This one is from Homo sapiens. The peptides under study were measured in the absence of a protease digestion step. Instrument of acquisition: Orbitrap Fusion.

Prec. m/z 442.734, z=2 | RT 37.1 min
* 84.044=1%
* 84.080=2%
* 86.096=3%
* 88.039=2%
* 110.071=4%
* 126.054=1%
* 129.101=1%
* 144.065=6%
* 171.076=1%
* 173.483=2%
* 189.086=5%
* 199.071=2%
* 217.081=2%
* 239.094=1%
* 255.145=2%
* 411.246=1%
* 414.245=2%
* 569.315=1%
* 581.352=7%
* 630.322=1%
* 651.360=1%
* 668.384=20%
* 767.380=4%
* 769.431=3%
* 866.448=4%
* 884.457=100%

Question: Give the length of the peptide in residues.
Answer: 8 residues.

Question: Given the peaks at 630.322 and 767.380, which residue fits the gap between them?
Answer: The gap is 137.058, which matches histidine (H), residue mass 137.059.

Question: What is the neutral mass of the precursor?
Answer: 883.453 Da, i.e. (m/z − 1.00728) × 2.

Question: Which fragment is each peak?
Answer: precursor at 884.457, y6 at 668.384, y5 at 581.352, a2 at 189.086, imm H at 110.071, b7 at 767.380, y7 at 769.431, imm L/I at 86.096, int SGLR at 414.245, y2 at 255.145, b2-H2O at 199.071, b2 at 217.081, a1 at 88.039, b6 at 630.322, y6-NH3 at 651.360, y3 at 411.246

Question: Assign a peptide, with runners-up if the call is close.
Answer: DTSGLRHV
Confidence in the match: confident

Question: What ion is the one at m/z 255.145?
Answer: The peak at m/z 255.145 is y2: the last 2 residues (HV), charge 1+.

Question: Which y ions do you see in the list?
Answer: y2, y3, y5, y6 and y7.